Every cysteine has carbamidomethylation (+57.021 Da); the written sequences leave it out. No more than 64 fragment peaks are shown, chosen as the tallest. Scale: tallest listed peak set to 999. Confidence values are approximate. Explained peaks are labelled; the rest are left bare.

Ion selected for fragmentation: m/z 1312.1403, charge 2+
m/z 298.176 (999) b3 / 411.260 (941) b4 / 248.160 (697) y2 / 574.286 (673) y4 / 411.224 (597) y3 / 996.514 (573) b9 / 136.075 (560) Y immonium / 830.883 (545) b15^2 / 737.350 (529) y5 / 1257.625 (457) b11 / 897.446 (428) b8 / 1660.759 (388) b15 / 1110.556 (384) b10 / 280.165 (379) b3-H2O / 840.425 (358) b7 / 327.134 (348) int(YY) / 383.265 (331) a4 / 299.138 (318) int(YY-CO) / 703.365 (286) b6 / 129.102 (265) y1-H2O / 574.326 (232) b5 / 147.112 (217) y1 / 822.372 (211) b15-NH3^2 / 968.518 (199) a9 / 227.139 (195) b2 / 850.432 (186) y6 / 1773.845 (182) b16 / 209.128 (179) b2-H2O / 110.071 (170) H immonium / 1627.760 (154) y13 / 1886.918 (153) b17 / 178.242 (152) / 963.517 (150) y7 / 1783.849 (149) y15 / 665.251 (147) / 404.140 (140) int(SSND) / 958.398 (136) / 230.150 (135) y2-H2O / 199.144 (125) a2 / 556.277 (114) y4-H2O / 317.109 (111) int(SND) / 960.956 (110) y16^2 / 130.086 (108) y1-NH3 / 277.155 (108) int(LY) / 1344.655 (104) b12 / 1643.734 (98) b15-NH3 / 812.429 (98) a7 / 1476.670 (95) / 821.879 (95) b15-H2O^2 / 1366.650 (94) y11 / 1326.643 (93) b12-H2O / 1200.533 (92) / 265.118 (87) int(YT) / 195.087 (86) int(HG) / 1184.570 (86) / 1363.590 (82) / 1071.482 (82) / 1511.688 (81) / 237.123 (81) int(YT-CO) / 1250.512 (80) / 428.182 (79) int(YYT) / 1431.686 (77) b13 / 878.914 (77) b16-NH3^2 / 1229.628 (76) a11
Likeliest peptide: (+26)-ISALYEHGVNFSSNDLLYYYTK - 0.65; else something unlisted - 0.35

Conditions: The material is from Prevotella intermedia ATCC 25611 = DSM 20706. Sample conditions: strain: ATCC 25611; medium: brain-heart infusion and tryptic soy broth with hemin, vitamin K and cysteine; time: 24 h growth. Digested with trypsin. The mass spectrometer was Orbitrap Fusion Lumos.